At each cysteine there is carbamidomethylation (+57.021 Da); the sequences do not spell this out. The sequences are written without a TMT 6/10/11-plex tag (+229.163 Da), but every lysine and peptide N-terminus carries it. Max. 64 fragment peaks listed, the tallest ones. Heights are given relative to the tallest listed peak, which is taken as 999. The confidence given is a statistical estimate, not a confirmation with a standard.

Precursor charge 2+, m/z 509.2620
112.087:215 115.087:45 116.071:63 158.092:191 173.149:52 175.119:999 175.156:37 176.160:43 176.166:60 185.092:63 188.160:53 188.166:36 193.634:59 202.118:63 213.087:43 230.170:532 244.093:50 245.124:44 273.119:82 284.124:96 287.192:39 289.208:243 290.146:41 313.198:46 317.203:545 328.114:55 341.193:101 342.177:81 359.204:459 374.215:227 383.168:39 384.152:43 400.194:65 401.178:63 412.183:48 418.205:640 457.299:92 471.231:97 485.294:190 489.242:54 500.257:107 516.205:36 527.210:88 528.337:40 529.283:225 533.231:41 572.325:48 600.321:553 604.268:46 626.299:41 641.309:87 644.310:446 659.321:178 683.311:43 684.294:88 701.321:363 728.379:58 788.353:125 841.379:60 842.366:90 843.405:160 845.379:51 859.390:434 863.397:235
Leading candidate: SPADQDR
Probability: 0.99
Chemical formula: C38[13C]4H69N12[15N]O16
Mass error: +0.5 ppm
Share of listed intensity explained: 59%
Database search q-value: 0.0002
Precursor neutral mass: 1016.509 Da
Residues whose order the peaks leave open: none
Fragment ions: {"y1": 175.119, "y2": 290.146, "y3": 418.205, "y4": 533.231, "y5": 604.268, "y6": 701.321, "b1": 317.203, "b3": 485.294, "b4": 600.321, "b5": 728.379, "b6": 843.405, "y1-NH3": 158.092, "y2-NH3": 273.119, "y3-H2O": 400.194, "y3-NH3": 401.178, "y4-NH3": 516.205, "y6-H2O": 683.311, "y6-NH3": 684.294, "a1": 289.208, "a3": 457.299, "a4": 572.325, "precursor-H2O(2+)": 500.257, "internal DQ": 244.093, "internal PAD": 284.124, "internal PADQ": 412.183, "internal PADQD": 527.210, "R-NH3 immonium": 112.087, "whole tag": 230.170}

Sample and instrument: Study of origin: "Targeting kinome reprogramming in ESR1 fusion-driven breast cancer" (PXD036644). Species listed for the study: Homo sapiens and Mus musculus. Recorded for this sample: material: patient-derived xenograft tumor; clinical group: ER-positive breast cancer; fraction: 05. The digesting enzyme was trypsin. Data were collected with HCD fragmentation on LTQ Orbitrap.